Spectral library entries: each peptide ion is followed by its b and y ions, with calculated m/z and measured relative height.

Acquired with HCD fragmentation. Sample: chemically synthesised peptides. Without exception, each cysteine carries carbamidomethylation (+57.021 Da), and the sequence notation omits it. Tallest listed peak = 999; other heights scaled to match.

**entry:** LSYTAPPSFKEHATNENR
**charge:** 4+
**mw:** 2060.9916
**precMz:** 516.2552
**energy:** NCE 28
175.119  15 y1+
201.123  159 b2+
289.162  58 y2+
415.871  5 y10+++
418.204  7 y3+
421.199  22 y7++
465.234  6 b4+
477.232  80 y12+++
509.583  999 y13+++
510.924  16 b14+++
532.247  40 y4+
533.262  88 y14+++
536.271  9 b5+
549.768  22 y9++
566.945  15 y15+++
621.299  49 y16+++
623.302  37 y10++
633.295  74 y5+
650.310  26 y17+++
666.818  87 y11++
704.332  69 y6+
715.345  554 y12++
715.359  554 b13++
763.871  996 y13++
765.883  8 b14++
799.390  236 y14++
841.391  54 y7+
849.913  143 y15++
970.434  33 y8+
1098.529  12 y9+
1429.682  8 y12+

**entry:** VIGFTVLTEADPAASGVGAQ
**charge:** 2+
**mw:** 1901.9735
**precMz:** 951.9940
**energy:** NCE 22
147.076  795 y1+
218.114  294 y2+
275.135  619 y3+
374.203  169 y4+
431.225  266 y5+
518.257  571 y6+
589.294  163 y7+
617.366  430 b6+
730.450  283 b7+
757.384  999 y9+
831.497  200 b8+
872.411  426 y10+
943.448  212 y11+
960.540  326 b9+
1031.577  273 b10+
1072.491  232 y12+
1146.604  829 b11+
1173.538  269 y13+
1286.622  192 y14+
1314.694  150 b13+
1385.731  430 b14+
1472.763  131 b15+
1529.785  194 b16+
1628.853  411 b17+
1685.875  171 b18+
1756.912  120 b19+

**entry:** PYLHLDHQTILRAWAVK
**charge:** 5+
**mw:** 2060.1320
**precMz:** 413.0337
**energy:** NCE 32
147.113  999 y1+
246.181  312 y2+
252.152  77 y4++
256.137  191 b4++
261.123  650 b2+
292.817  156 b7+++
317.218  139 y3+
335.503  97 b8+++
365.722  98 y6++
369.186  53 b9+++
370.192  148 b6++
374.207  155 b3+
422.264  514 y7++
438.722  300 b7++
441.595  107 y11+++
478.806  369 y8++
479.937  82 y12+++
496.609  56 b12+++
502.751  148 b8++
511.266  198 b4+
517.632  102 y13+++
529.329  305 y9++
553.275  98 b9++
563.318  216 y14+++
574.335  70 y5+
582.314  52 b14+++
593.359  151 y10++
601.013  33 y15+++
609.817  23 b10++
624.350  54 b5+
661.888  85 y11++
719.402  61 y12++
730.436  73 y6+
739.377  304 b6+
775.944  62 y13++
779.928  73 b13++
843.520  111 y7+
872.968  25 b14++
876.436  97 b7+
956.604  42 y8+
1057.652  39 y9+
1185.710  24 y10+

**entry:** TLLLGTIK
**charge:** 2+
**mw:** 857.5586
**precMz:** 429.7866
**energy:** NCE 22
147.113  25 y1+
215.139  405 b2+
260.197  7 y2+
322.721  26 y6++
328.223  86 b3+
361.245  5 y3+
379.263  25 y7++
418.266  101 y4+
441.307  10 b4+
498.329  8 b5+
531.350  218 y5+
599.376  1 b6+
644.434  999 y6+
712.460  1 b7+
757.518  39 y7+

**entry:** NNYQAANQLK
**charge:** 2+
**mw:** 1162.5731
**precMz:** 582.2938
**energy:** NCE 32
147.113  322 y1+
229.093  747 b2+
260.197  122 y2+
392.156  313 b3+
468.251  81 y8++
502.298  196 y4+
520.215  81 b4+
573.336  372 y5+
644.373  999 y6+
772.431  574 y7+
935.495  539 y8+